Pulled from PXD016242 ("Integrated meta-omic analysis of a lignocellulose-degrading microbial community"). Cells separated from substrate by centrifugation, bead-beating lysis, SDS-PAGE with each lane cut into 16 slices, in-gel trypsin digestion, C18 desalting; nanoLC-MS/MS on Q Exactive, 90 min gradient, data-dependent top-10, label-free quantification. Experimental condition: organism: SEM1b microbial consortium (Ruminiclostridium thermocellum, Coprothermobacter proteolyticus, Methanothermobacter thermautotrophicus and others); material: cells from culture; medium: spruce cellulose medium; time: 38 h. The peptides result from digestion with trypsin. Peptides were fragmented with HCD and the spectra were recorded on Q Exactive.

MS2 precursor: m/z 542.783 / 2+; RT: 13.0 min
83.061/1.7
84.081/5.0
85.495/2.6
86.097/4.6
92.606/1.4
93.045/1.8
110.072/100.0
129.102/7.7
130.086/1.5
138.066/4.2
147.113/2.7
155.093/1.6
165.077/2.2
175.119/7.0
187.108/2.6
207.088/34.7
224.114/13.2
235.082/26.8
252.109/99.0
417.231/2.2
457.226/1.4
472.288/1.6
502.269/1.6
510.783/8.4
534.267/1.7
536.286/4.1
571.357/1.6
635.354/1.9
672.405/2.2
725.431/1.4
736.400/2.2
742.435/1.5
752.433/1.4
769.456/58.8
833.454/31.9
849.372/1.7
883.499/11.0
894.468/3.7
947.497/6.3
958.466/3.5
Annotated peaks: 86.097 -> Imm-L/I, 110.072 -> Imm-H, 175.119 -> y1, 224.114 -> a2, 235.082 -> b2-NH3, 252.109 -> b2, 417.231 -> y7++, 472.288 -> y4-CH4SO, 510.783 -> parent-CH4SO++, 534.267 -> parent-NH3++, 536.286 -> y4, 571.357 -> y5-CH4SO, 635.354 -> y5, 672.405 -> y6-CH4SO, 736.400 -> y6, 769.456 -> y7-CH4SO, 833.454 -> y7, 883.499 -> y8-CH4SO, 947.497 -> y8
Likeliest peptide: HNPTVTLM(ox)R (firm, 99%)
Molecular formula: C45H77N15O14S
Monoisotopic mass: 1083.5495 Da
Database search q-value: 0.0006
From protein: Uncharacterized protein, UPF0261 family (SAMN05660923_02908, A0A1H3EEV4)
Protein positions: 302-310
Organism: Tepidimicrobium xylanilyticum